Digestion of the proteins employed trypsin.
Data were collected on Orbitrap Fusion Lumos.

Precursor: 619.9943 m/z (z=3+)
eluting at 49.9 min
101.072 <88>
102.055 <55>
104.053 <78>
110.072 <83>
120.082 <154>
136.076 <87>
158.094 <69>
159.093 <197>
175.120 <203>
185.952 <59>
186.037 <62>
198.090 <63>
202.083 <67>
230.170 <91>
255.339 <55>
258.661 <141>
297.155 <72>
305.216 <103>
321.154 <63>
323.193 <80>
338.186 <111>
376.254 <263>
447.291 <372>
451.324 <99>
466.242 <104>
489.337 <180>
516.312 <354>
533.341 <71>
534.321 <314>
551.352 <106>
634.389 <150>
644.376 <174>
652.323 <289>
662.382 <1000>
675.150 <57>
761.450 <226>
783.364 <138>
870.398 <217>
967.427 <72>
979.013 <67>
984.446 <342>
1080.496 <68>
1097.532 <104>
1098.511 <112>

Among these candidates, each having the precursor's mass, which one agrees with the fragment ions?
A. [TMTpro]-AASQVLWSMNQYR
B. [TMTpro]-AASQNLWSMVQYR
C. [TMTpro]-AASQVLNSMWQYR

C, sequence [TMTpro]-AASQVLNSMWQYR. Matched b and y ions by option: 10 for A, 7 for B and 13 for C.

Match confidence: 0.99
Annotation: 101.072 -> imm. Q; 104.053 -> imm. M; 136.076 -> imm. Y; 158.094 -> y1-17; 159.093 -> imm. W; 175.120 -> y1; 202.083 -> int NS; 305.216 -> cleaved tag; 321.154 -> y2-17; 338.186 -> y2; 376.254 -> b1; 447.291 -> b2; 466.242 -> y3; 516.312 -> b3-18; 534.321 -> b3; 634.389 -> a4; 644.376 -> b4-18; 652.323 -> y4; 662.382 -> b4; 761.450 -> b5; 783.364 -> y5; 870.398 -> y6; 967.427 -> y7-17; 984.446 -> y7; 1080.496 -> y8-17; 1097.532 -> y8